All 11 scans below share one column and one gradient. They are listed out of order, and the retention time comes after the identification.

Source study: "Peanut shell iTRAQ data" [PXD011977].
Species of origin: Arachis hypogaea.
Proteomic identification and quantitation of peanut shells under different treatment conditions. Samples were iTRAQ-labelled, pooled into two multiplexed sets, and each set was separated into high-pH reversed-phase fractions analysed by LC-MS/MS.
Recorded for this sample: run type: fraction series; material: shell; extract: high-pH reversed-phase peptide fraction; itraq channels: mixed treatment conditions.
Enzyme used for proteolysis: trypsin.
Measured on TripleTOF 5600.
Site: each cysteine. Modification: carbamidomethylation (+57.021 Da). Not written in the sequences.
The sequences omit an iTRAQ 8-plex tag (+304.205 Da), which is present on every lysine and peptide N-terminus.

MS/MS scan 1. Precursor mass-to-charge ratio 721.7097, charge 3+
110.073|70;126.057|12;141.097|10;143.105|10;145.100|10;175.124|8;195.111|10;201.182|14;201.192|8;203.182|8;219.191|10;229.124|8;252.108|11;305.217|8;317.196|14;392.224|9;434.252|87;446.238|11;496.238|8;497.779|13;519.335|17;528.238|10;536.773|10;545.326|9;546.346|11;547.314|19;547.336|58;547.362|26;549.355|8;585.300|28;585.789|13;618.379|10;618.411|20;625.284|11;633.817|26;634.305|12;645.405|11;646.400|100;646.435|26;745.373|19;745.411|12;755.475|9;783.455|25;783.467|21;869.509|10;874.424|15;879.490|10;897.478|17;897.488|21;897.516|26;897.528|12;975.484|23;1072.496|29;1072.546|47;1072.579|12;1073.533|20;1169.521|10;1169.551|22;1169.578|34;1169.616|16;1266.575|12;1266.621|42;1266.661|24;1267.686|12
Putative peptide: ELVHNPPPTEAEVEAAR (99%)
Peak annotations: y3 = 317.196, y4 = 446.238, y7 = 745.373, y8 = 874.424, y9 = 975.484, y10 = 1072.546, y10++ = 536.773, y11 = 1169.578, y11++ = 585.300, y12 = 1266.621, y12++ = 633.817, b1 = 434.252, b2 = 547.336, b3 = 646.400, b4 = 783.467, b5 = 897.516, b6++ = 497.779, b11++ = 745.411, b5-H2O = 879.490, a2 = 519.335, a3 = 618.411, a4 = 755.475, a5 = 869.509, internal HN = 252.108, internal PPTEA = 496.238, internal PPTEAE = 625.284, immonium H = 110.073
RT: 13.1 min

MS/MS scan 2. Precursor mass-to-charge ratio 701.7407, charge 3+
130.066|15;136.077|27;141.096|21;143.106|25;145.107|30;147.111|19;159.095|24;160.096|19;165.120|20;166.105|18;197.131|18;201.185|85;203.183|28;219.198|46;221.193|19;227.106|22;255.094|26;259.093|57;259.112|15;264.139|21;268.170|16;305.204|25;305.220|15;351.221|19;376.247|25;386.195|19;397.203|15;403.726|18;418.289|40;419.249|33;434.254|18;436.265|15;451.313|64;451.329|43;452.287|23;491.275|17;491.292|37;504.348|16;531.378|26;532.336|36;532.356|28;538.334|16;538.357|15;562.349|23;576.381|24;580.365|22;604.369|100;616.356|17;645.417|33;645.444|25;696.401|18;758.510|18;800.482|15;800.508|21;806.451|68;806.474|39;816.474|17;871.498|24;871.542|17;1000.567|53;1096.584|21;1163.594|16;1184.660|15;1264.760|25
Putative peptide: WLPVAELALPEEK (99%)
Peak annotations: y1 = 451.313, y2 = 580.365, y4 = 806.451, y4++ = 403.726, b1 = 491.292, b2 = 604.369, b4 = 800.508, b5 = 871.542, b6 = 1000.567, y2-H2O = 562.349, a2 = 576.381, internal PVAE = 397.203
RT: 48.6 min

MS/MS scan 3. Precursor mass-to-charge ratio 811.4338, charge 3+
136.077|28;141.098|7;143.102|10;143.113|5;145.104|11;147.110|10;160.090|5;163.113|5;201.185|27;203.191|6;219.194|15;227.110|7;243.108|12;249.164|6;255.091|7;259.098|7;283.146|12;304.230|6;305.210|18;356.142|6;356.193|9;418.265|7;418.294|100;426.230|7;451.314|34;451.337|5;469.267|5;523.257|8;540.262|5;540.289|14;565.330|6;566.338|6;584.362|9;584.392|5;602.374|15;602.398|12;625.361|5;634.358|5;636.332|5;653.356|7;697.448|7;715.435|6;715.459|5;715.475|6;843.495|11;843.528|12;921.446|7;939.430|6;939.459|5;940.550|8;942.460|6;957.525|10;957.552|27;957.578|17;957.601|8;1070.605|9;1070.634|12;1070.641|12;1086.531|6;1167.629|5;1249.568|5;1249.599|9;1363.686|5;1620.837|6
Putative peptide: LPSIQNIIYFEDEDK (99%)
Peak annotations: y1 = 451.314, y2 = 566.338, y5 = 939.459, y6 = 1086.531, y7 = 1249.599, b1 = 418.294, b3 = 602.374, b4 = 715.459, b5 = 843.528, b6 = 957.578, b7 = 1070.641, y5-H2O = 921.446, b3-H2O = 584.362, b4-H2O = 697.448, b6-NH3 = 940.550, internal QN = 243.108, internal IQN = 356.193, internal PSIQ = 426.230, internal PSIQNI = 653.356, immonium Y = 136.077, tag ion = 305.210
RT: 49.4 min

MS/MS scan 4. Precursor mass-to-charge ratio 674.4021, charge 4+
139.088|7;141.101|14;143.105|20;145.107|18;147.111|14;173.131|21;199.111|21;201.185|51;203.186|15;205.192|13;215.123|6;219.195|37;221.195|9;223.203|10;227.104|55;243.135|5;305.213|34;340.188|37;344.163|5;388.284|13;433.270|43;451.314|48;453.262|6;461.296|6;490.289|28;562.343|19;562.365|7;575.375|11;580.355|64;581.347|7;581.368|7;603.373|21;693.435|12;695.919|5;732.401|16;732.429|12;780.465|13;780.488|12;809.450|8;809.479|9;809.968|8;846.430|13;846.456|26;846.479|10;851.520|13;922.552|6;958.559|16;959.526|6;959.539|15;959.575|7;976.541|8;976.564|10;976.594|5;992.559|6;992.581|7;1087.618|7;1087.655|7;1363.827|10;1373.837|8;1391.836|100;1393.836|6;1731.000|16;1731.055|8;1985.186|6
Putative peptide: QGLENLKPELLASIEK (99%)
Peak annotations: y1 = 451.314, y2 = 580.355, y3 = 693.435, y4 = 780.465, y5 = 851.520, b1 = 433.270, b2 = 490.289, b3 = 603.373, b5 = 846.456, b6 = 959.539, b7 = 1391.836, b9++ = 809.479, b10 = 1731.000, b11++ = 922.552, y2-H2O = 562.343, b7-H2O = 1373.837, b13-H2O++ = 992.581, a3 = 575.375, tag ion = 305.213
RT: 40.3 min

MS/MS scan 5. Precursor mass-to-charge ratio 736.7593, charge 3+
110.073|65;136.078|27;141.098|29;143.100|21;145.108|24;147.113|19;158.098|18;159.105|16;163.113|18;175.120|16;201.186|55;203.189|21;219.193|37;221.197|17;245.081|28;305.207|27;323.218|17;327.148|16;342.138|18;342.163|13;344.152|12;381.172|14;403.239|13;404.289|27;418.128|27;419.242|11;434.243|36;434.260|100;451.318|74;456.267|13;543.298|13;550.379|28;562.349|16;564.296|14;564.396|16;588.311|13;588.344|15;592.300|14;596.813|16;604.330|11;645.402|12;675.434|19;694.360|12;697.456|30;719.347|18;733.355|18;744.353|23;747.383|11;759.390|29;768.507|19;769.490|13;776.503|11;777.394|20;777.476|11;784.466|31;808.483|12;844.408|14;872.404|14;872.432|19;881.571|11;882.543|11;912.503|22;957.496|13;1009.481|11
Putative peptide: EPGPVQGGTTVIAFVK (99%)
Peak annotations: y1 = 451.318, y2 = 550.379, y3 = 697.456, y4 = 768.507, y5 = 881.571, b1 = 434.260, b5 = 784.466, b6 = 912.503
RT: 29.1 min

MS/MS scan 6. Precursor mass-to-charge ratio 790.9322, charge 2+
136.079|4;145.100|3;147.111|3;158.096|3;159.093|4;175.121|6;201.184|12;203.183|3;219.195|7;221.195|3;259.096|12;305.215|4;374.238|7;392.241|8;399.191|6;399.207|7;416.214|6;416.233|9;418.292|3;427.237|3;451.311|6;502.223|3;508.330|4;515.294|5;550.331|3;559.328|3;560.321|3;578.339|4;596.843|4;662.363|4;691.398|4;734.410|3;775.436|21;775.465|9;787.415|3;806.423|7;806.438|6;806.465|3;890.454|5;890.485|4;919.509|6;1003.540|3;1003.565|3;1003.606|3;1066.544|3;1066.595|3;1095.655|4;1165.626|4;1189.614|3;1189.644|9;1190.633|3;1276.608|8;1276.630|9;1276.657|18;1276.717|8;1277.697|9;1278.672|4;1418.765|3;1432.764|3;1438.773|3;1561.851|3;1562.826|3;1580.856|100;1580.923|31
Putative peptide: SWLDLFVPGSR (95%)
Peak annotations: y1 = 175.121, y4 = 416.233, y5 = 515.294, y6 = 662.363, y7 = 775.436, y8 = 890.485, y9 = 1003.565, y10 = 1189.644, b1 = 392.241, b3 = 691.398, b4 = 806.438, b5 = 919.509, b6 = 1066.595, y4-NH3 = 399.191, b2-H2O = 560.321, a2 = 550.331, immonium W = 159.093, tag ion = 305.215
RT: 52.9 min

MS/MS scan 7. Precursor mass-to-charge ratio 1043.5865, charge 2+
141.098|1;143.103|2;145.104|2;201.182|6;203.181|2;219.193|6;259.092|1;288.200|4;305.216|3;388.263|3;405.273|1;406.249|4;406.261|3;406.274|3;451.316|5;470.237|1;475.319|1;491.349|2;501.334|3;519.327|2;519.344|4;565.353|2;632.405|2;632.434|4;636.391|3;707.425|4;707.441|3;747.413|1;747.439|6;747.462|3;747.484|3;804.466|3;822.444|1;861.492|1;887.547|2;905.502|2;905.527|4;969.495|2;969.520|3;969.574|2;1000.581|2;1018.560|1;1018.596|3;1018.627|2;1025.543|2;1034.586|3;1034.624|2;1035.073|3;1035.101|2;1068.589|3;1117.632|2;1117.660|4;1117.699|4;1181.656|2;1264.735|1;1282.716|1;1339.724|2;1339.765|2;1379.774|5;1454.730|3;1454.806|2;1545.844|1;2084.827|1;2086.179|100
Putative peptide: TILDGTLVFDAANK (99%)
Peak annotations: y1 = 451.316, y2 = 565.353, y3 = 636.391, y4 = 707.441, y6 = 969.520, y7 = 1068.589, y9 = 1282.716, y10 = 1339.765, y11 = 1454.806, b1 = 406.261, b2 = 519.344, b3 = 632.434, b4 = 747.462, b5 = 804.466, b6 = 905.527, b7 = 1018.596, b8 = 1117.660, b9 = 1264.735, b10 = 1379.774, b2-H2O = 501.334, b7-H2O = 1000.581, a2 = 491.349, precursor-H2O++ = 1034.586, precursor-NH3++ = 1035.101, precursor = 2086.179
RT: 37.9 min

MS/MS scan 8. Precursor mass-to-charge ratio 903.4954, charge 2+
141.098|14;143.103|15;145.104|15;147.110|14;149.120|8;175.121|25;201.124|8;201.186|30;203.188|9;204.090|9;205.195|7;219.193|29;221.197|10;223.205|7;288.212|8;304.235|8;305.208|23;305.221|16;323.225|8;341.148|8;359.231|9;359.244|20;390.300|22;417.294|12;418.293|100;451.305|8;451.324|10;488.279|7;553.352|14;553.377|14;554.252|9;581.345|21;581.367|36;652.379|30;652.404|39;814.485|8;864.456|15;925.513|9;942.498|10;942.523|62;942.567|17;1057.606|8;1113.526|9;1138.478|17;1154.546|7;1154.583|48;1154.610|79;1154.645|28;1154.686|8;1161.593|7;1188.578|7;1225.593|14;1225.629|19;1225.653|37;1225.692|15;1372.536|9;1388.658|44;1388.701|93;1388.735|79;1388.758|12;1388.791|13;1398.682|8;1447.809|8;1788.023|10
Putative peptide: IYAPDQNVLEALR (99%)
Peak annotations: y1 = 175.121, y3 = 359.244, y4 = 488.279, y7 = 814.485, y8 = 942.523, y10 = 1154.610, y11 = 1225.653, y12 = 1388.701, b1 = 418.293, b2 = 581.367, b3 = 652.404, y8-NH3 = 925.513, a1 = 390.300, internal PDQ = 341.148
RT: 36.8 min

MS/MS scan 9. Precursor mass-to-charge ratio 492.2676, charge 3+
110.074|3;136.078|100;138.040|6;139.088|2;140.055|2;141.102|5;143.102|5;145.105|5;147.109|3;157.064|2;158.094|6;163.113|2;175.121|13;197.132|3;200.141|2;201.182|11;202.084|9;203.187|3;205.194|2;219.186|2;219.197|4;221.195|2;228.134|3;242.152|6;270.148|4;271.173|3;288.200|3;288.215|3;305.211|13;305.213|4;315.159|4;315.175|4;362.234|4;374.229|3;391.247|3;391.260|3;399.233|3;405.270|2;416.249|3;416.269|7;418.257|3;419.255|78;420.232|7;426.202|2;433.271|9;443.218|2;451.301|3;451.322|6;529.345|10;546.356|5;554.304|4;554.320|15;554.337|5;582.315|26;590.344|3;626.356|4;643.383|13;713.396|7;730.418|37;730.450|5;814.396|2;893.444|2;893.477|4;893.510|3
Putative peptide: NYYSNLQIR (99%)
Peak annotations: y1 = 175.121, y2 = 288.200, y3 = 416.269, y4 = 529.345, y5 = 643.383, y6 = 730.418, y7 = 893.477, b1 = 419.255, b2 = 582.315, y1-NH3 = 158.094, y2-NH3 = 271.173, y3-NH3 = 399.233, y5-NH3 = 626.356, y6-NH3 = 713.396, b4-H2O = 814.396, a1 = 391.260, a2 = 554.320, internal NL = 228.134, immonium Y = 136.078, tag ion = 305.211
RT: 18.5 min

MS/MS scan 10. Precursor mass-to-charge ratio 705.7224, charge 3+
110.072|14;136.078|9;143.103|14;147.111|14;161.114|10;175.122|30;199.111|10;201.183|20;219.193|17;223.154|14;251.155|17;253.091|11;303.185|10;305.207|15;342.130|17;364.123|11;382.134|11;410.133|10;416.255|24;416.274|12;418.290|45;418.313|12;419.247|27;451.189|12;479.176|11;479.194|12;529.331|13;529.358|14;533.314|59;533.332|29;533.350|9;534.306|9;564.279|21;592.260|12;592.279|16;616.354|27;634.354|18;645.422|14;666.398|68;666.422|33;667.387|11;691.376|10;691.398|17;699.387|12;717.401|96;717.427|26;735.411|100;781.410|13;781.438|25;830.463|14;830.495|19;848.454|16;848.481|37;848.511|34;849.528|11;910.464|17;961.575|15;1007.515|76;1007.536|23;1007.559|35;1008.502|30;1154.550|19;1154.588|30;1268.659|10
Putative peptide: LDTTIIFPEDHLLQR (99%)
Peak annotations: y1 = 175.122, y3 = 416.255, y5 = 666.398, y6 = 781.438, y7 = 910.464, y8 = 1007.536, y9 = 1154.588, y10++ = 634.354, b1 = 418.290, b2 = 533.332, b4 = 735.411, b5 = 848.511, b6 = 961.575, b3-H2O = 616.354, b4-H2O = 717.401, b5-H2O = 830.495, internal DH = 253.091, internal PED = 342.130, internal EDH-H2O = 364.123, internal EDH = 382.134, immonium H = 110.072
RT: 38.5 min

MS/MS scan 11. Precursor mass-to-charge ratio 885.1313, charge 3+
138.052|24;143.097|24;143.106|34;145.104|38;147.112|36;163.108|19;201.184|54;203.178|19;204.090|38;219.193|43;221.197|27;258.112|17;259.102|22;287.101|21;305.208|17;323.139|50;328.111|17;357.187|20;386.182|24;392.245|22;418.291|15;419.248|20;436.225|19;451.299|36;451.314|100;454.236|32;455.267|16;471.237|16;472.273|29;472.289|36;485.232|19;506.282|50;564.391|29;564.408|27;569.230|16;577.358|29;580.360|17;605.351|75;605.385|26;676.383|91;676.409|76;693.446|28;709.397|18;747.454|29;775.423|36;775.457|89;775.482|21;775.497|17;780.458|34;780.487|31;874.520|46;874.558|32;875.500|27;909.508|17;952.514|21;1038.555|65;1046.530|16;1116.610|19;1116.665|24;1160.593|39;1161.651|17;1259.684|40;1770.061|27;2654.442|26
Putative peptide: SNVAVVGDNVEQVEESEIK (99%)
Peak annotations: y1 = 451.314, y2 = 564.408, y3 = 693.446, y4 = 780.487, y5 = 909.508, y5++ = 455.267, y6 = 1038.555, b1 = 392.245, b2 = 506.282, b3 = 605.351, b4 = 676.383, b5 = 775.457, b6 = 874.520, b9 = 1160.593, b10 = 1259.684, y3-NH3 = 676.409, a3 = 577.358, tag ion = 305.208
RT: 25.8 min